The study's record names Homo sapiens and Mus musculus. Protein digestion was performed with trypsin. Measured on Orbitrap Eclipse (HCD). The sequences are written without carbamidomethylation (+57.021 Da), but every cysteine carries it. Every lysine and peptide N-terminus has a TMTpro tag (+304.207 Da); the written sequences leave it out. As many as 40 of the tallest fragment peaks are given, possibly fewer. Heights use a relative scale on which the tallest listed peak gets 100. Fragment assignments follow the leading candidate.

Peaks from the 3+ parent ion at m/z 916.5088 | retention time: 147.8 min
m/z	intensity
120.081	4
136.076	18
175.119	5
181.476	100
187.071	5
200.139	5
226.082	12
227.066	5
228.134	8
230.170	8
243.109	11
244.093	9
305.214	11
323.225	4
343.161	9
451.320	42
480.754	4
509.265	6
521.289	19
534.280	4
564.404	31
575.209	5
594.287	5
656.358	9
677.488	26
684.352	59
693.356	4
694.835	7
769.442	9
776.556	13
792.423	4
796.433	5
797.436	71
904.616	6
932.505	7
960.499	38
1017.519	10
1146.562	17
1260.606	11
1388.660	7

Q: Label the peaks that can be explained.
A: y1 +K = 451.32, y2 +L = 564.40, y3 +L = 677.49, y4 +V = 776.56, y5 +Q = 904.62, b2 +SE = 521.29, b3 +Y = 684.35, b4 +I = 797.44, b5 +Y = 960.50, b6 +G = 1017.52, b7 +E = 1146.56, b8 +N = 1260.61, b9 +Q = 1388.66, a3 = 656.36, a4 = 769.44, a5 = 932.51, GE internal = 187.07, VQ-CO internal = 200.14, EN-H2O internal = 226.08, VQ internal = 228.13, NQ internal = 243.11, EN internal = 244.09, QDV internal = 343.16, imm. Y = 136.08, intact tag = 305.21

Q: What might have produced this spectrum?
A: SEYIYGENQLQDVQVLLK
Posterior probability: 99%
Lower-ranked matches: none in contention

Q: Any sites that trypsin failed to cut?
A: The peptide contains none.

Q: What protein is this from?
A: UBX domain-containing protein 2B (Ubxn2b, Q0KL01, Mus musculus), residues 130 to 147.

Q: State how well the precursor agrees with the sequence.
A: Theoretical m/z 916.5086; mass error +0.3 ppm.

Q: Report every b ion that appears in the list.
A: b2, b3, b4, b5, b6, b7, b8 and b9.